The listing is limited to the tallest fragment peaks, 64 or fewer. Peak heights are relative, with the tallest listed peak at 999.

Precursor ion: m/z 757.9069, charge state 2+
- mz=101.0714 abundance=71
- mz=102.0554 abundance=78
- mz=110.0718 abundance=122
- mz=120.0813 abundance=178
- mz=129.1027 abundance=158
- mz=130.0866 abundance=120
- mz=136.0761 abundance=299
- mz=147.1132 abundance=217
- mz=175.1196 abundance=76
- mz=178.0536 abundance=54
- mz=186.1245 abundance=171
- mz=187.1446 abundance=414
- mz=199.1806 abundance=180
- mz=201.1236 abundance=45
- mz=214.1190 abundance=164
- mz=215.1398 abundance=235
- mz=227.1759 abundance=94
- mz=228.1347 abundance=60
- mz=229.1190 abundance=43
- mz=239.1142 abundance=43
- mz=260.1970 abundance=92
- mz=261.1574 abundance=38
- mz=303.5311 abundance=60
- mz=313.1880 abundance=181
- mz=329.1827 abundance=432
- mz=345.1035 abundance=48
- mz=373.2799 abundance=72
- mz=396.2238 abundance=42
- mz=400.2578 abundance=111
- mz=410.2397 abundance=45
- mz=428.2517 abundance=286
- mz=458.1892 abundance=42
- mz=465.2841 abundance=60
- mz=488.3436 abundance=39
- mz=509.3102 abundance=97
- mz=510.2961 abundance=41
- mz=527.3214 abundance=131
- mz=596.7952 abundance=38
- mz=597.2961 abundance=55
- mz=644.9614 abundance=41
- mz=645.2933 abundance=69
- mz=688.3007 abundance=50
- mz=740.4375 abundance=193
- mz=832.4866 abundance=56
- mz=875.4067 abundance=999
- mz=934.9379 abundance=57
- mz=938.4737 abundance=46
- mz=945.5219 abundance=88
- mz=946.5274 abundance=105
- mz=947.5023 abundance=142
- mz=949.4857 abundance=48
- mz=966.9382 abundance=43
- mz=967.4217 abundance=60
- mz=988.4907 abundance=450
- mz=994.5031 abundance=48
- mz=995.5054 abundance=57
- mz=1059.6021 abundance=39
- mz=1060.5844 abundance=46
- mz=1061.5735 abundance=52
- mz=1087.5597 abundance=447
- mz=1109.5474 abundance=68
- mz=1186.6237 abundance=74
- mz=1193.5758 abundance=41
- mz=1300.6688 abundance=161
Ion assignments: 175.1196 (y1+ +R), 875.4067 (y7+), 988.4907 (y8+ +I), 1087.5597 (y9+ +V), 1186.6237 (y10+ +V), 1300.6688 (y11+ +N), 215.1398 (b2+ +TI), 329.1827 (b3+ +N), 428.2517 (b4+ +V), 527.3214 (b5+ +V), 410.2397 (b4-H2O+), 509.3102 (b5-H2O+), 510.2961 (b5-NH3+), 187.1446 (a2+), 400.2578 (a4+), 186.1245 (int. NV-CO), 214.1190 (int. NV), 228.1347 (int. IN), 313.1880 (int. NVV), 136.0761 (immonium Y)
Top hit: TINVVIPYYGYGR, 99%
Mods: none; Calculated monoisotopic mass: 1513.7929 Da; Share of listed intensity explained: 59%; From protein: Ribose-phosphate pyrophosphokinase (prs, A0ABT6TRF6); Residues: 88-100; Residues whose order the peaks leave open: T1-I2, P7-G12

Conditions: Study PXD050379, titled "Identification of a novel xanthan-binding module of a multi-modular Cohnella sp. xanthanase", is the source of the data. The sample was obtained from Cohnella sp. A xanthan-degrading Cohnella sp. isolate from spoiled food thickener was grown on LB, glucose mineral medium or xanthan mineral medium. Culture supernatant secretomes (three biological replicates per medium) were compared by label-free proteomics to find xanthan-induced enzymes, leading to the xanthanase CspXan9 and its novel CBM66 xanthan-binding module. The peptides come from proteins digested with trypsin. Spectra from Q Exactive HF, fragmentation method HCD.